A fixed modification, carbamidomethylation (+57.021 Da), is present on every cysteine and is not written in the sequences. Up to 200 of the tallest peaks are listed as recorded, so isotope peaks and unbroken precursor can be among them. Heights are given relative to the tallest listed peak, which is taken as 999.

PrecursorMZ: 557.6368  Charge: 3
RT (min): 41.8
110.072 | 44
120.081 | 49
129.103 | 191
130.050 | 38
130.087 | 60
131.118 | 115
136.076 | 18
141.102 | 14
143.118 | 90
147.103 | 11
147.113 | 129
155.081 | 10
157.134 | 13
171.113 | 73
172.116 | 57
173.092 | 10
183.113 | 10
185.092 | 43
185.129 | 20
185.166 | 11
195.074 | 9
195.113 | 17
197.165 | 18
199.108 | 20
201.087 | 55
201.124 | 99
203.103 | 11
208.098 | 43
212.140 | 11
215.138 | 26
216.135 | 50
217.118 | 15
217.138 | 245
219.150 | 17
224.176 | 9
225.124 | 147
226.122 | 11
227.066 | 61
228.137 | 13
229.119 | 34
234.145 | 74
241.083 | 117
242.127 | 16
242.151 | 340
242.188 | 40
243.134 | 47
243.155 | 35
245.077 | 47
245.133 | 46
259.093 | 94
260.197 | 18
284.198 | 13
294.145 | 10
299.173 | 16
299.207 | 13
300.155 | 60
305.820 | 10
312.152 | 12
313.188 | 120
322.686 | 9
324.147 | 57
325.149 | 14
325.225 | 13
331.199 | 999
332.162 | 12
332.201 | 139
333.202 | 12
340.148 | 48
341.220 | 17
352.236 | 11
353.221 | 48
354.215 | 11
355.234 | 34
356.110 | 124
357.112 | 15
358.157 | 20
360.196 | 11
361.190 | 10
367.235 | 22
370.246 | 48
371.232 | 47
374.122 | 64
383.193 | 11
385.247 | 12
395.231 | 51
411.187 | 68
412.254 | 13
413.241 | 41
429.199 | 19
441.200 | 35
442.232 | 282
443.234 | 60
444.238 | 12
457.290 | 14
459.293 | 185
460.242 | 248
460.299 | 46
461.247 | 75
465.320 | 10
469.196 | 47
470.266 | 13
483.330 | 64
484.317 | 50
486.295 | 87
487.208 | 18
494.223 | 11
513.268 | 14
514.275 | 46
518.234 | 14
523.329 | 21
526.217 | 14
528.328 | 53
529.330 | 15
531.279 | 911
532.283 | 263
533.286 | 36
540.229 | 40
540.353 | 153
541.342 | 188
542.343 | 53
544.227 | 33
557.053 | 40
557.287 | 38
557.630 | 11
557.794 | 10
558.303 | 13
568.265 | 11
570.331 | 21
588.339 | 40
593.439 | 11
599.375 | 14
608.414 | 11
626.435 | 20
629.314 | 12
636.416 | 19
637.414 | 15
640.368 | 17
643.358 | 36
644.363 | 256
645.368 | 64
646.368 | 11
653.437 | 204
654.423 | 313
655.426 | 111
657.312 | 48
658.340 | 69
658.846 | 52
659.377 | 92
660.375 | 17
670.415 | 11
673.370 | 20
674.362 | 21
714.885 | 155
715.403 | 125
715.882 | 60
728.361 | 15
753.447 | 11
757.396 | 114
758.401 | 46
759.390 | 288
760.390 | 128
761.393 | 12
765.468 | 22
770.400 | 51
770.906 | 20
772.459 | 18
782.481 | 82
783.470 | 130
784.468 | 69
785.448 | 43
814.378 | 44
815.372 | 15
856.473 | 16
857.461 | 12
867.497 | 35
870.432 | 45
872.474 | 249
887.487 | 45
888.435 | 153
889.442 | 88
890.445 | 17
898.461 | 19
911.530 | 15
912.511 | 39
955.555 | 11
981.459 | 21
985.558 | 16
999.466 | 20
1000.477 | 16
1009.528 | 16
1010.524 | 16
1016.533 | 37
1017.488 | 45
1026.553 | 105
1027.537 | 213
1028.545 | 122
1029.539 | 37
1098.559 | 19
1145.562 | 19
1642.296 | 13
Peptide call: KLQ(+0.98)LGIEEDLAEPSK
ID confidence: 0.75
Also possible: KLQLGIEEDLAEPSK via the M+1 peak (confidence 0.20)
Either deamidation, or the instrument picked a heavier isotope.
Protein: Ubiquitin carboxyl-terminal hydrolase 48 (USP48, Q86UV5)
Organism: Homo sapiens
Matched peaks for the first candidate: 147.11 y1, 234.15 y2, 331.20 y3, 460.24 y4, 531.28 y5, 644.36 y6, 322.69 y6 2+, 759.39 y7, 888.44 y8, 1017.49 y9, 242.19 b2, 371.23 b3, 484.32 b4, 541.34 b5, 654.42 b6, 783.47 b7, 912.51 b8, 1027.54 b9, 514.28 b9 2+, 129.10 y1-H2O, 130.09 y1-NH3, 216.14 y2-H2O, 217.12 y2-NH3, 313.19 y3-H2O, 442.23 y4-H2O, 513.27 y5-H2O, 870.43 y8-H2O, 999.47 y9-H2O, 224.18 b2-H2O, 353.22 b3-H2O, 523.33 b5-H2O, 636.42 b6-H2O, 765.47 b7-H2O, 1009.53 b9-H2O, 143.12 internal LG-CO, 157.13 internal LA-CO, 171.11 internal LG, 173.09 internal AE-CO, 185.09 internal PS, 185.13 internal LA, 201.09 internal AE, 201.12 internal DL-CO, 215.14 internal LQ(+0.98)-CO, 227.07 internal ED-H2O, 229.12 internal DL, 241.08 internal EE-H2O, 243.13 internal LQ(+0.98), 245.08 internal ED, 259.09 internal EE, 284.20 internal LGI, 300.16 internal Q(+0.98)LG, 356.11 internal EED-H2O, 374.12 internal EED, 413.24 internal LQ(+0.98)LG, 429.20 internal GIEE, 487.21 internal IEED, 332.20 y3 13C, 333.20 y3 13C2, 357.11 internal EED-H2O 13C, 443.23 y4-H2O 13C, 444.24 y4-H2O 13C2, 461.25 y4 13C, 532.28 y5 13C, 533.29 y5 13C2, 542.34 b5 13C, 637.41 b6-H2O 13C, 645.37 y6 13C, 646.37 y6 13C2, 655.43 b6 13C, 760.39 y7 13C, 761.39 y7 13C2, 784.47 b7 13C, 889.44 y8 13C, 890.45 y8 13C2, 1000.48 y9-H2O 13C, 1010.52 b9-H2O 13C, 1028.55 b9 13C

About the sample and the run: Sample from Homo sapiens. The peptides result from digestion with trypsin. Fragmented by HCD.